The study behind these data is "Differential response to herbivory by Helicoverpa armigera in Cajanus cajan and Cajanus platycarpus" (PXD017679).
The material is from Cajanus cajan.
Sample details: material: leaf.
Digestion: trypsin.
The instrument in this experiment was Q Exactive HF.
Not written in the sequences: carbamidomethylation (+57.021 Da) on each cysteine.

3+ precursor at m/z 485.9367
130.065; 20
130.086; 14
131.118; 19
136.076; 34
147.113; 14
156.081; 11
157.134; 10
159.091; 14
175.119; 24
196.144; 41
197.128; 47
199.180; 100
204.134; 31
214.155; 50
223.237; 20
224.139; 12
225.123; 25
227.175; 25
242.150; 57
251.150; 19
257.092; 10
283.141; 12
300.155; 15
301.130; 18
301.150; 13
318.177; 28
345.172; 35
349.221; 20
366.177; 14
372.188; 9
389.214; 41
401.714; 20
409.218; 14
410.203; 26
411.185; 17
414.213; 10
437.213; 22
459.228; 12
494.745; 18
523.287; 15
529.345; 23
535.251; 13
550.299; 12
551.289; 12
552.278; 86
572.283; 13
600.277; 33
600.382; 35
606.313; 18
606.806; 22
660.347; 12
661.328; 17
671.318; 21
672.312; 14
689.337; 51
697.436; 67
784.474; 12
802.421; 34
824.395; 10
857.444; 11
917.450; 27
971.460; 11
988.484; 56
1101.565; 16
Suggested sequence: ILQIADLHYANGK (0.99)
Elemental formula: C66H106N18O19; Calculated mass: 1454.7882 Da; Explained intensity: 60%; Backbone bonds with an ion: 11 of 12; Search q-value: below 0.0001; Protein: Inactive purple acid phosphatase 29 (KK1_011301, A0A151TYG9); Residues: 45-57; Measured neutral mass: 1454.788 Da; Stretches of unproven order: none
Peak labels: {"y(1)": 147.113, "y(2)": 204.134, "y(3)": 318.177, "y(4)": 389.214, "y(5)": 552.278, "y(6)": 689.337, "y(6)^2": 345.172, "y(7)": 802.421, "y(7)^2": 401.714, "y(8)": 917.450, "y(8)^2": 459.228, "y(9)": 988.484, "y(9)^2": 494.745, "y(10)": 1101.565, "y(10)^2": 551.289, "b(2)": 227.175, "y(1)-NH3": 130.086, "y(3)-NH3": 301.150, "y(4)-NH3": 372.188, "y(5)-NH3": 535.251, "y(6)-NH3": 672.312, "y(9)-NH3": 971.460, "y(11)-H2O^2": 606.313, "y(11)-NH3^2": 606.806, "a(2)": 199.180, "int LQ-CO": 214.155, "int LQ": 242.150, "int LH": 251.150, "int IAD": 300.155, "int HY": 301.130, "int DLH": 366.177, "int LHY": 414.213, "int ADLH": 437.213, "imm Y": 136.076}